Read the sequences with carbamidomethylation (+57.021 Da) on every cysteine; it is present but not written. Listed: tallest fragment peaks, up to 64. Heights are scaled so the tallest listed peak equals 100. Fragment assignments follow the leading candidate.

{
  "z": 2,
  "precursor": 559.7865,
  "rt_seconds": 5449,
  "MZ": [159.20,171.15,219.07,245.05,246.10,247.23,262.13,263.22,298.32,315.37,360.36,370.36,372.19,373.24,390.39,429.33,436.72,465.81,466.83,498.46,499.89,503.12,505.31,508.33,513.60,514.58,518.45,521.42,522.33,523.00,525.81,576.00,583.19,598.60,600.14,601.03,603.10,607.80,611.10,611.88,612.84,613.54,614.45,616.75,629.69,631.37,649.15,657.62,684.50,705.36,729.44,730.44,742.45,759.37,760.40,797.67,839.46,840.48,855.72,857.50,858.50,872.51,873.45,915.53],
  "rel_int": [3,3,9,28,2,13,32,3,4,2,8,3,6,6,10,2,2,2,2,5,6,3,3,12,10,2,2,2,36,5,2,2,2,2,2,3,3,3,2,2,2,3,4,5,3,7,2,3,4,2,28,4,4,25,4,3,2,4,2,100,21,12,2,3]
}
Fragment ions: 857.50 -> b7+ | 522.33 -> b8++ | 262.13 -> y2+ | 245.05 -> y2-NH3+ or b4++ | 729.44 -> b6+ | 759.37 -> y6+ | 858.50 -> b7+ isotope | 247.23 -> b2+ | 872.51 -> y7+ | 390.39 -> y3+ | 219.07 -> a2+ | 360.36 -> b3+ | 631.37 -> y5+ | 373.24 -> y3-NH3+ | 372.19 -> y3-H2O+ | 840.48 -> b7-NH3+ | 742.45 -> y6-NH3+ | 760.40 -> y6+ isotope | 730.44 -> b6+ isotope | 159.20 -> immonium W | 839.46 -> b7-H2O+ | 873.45 -> y7+ isotope
Proposed peptides:
1) DMIKQLQWG, probability 99%
Modified residues: none
Chemical formula: C50H79N13O14S
Calculated mass: 1117.5590 Da
Mass error: -0.5 ppm
Explained intensity: 73%
Backbone bonds with an ion: 6 of 8
Protein: ATP-dependent 6-phosphofructokinase (pfk1, O42938)
Position in protein: 242-250
Neutral mass: 1117.558 Da
Order not fixed by the main ion series: D1-M2, Q5-L6

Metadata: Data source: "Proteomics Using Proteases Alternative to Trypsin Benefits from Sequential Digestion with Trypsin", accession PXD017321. Sample species: Schizosaccharomyces pombe OY26. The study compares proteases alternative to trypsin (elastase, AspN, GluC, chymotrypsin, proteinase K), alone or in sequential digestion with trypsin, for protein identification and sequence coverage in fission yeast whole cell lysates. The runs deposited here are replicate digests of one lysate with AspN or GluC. Experimental condition: strain: oy26; material: whole cell lysate; extract: in-gel digest with AspN. Proteolysis: Asp-N. Instrument and fragmentation method: LTQ Orbitrap Elite, CID. Low-resolution MS/MS; allow 0.5 m/z on fragment masses.